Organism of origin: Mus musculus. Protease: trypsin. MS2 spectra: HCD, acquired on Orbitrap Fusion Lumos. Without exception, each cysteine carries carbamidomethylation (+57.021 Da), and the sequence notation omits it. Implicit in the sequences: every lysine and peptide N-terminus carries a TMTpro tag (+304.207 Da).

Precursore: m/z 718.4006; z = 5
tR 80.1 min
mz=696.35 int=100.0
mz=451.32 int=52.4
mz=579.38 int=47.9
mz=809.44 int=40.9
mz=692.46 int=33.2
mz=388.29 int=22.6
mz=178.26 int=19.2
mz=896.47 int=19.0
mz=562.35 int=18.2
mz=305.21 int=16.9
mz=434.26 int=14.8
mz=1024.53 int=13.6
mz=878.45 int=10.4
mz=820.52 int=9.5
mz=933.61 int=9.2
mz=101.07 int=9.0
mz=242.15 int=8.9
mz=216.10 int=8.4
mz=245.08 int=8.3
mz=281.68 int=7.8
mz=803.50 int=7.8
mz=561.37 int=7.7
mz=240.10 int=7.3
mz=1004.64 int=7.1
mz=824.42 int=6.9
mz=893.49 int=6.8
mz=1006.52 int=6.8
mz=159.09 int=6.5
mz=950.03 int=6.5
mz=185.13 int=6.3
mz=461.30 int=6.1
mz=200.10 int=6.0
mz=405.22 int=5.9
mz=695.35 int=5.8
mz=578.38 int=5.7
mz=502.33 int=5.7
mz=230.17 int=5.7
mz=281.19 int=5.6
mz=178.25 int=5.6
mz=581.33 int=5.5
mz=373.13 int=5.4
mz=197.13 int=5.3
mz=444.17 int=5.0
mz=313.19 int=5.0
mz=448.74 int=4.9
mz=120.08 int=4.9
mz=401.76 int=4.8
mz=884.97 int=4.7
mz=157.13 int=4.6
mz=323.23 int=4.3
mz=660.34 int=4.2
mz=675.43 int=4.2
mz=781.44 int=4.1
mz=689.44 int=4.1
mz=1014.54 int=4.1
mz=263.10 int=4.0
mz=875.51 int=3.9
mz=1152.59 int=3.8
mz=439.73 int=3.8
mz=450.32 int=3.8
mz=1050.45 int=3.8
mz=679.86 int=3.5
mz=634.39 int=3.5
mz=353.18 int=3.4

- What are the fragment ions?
  b3 (696.35); y1 (451.32); y2 (579.38); b4 (809.44); y3 (692.46); b5 (896.47); y2-NH3 (562.35); tag ion (305.21); b1 (434.26); b6 (1024.53); b5-H2O (878.45); y4 (820.52); y5 (933.61); imm Q (101.07); int(LQ) (242.15); int(SQ) (216.10); int(ED) (245.08); y2-NH3^2 (281.68); y4-NH3 (803.50); y2-H2O (561.37); y6 (1004.64); b10^2 (893.49); b6-H2O (1006.52); b11^2 (950.03); int(AL) (185.13); int(QA) (200.10); b2 (581.33); int(DEQ) (373.13); int(DEQA) (444.17); int(QAL) (313.19); imm F (120.08); b10-NH3^2 (884.97); int(AL-CO) (157.13); y3-NH3 (675.43); a4 (781.44); b12^2 (1014.54); int(FD) (263.10); b7 (1152.59); int(NSK) (634.39)

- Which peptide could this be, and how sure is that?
  1. EFDISQQNSKIEDEQALALQLQK (99%)

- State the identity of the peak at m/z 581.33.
  The signal at m/z 581.33 is annotated b2: the first 2 residues (EF), charge 1+.

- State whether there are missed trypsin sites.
  It contains 1, located after K10.

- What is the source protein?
  Myosin-6 (Myh6, Q02566), residues 1086 to 1108.

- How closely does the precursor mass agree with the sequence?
  The m/z should be 718.4006 in theory, so the error is +0.1 ppm.